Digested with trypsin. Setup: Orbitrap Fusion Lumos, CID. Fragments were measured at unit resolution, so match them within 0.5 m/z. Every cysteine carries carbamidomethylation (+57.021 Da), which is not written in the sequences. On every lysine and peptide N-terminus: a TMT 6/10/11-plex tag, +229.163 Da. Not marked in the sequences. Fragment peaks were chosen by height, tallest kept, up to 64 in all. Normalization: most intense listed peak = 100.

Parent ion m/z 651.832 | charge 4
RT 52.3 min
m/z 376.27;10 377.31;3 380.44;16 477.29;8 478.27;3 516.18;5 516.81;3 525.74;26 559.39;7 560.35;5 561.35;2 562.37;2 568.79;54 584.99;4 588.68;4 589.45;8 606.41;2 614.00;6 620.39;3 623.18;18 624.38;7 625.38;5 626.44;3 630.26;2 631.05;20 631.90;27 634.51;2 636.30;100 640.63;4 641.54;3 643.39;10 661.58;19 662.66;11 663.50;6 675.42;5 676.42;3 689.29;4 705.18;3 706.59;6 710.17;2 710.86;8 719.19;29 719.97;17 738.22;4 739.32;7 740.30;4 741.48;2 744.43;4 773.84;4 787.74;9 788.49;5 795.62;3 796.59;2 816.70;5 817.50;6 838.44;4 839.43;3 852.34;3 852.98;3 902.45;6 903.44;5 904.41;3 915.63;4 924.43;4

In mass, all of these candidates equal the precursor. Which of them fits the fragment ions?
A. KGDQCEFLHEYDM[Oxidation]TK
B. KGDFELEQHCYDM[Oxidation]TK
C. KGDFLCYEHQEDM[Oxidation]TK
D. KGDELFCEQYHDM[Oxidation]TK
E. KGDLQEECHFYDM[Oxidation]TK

The answer is KGDQCEFLHEYDM[Oxidation]TK, option A.

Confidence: confident, 99%
Marked peaks: 568.79 = b10 3+, 719.19 = b8 2+, 380.44 = b3 2+, 376.27 = y1, 787.74 = b9 2+, 477.29 = y2, 559.39 = a1, 739.32 = y4, 902.45 = y5, 740.30 = y4 M+1, 478.27 = y2 M+1, 377.31 = y1 M+1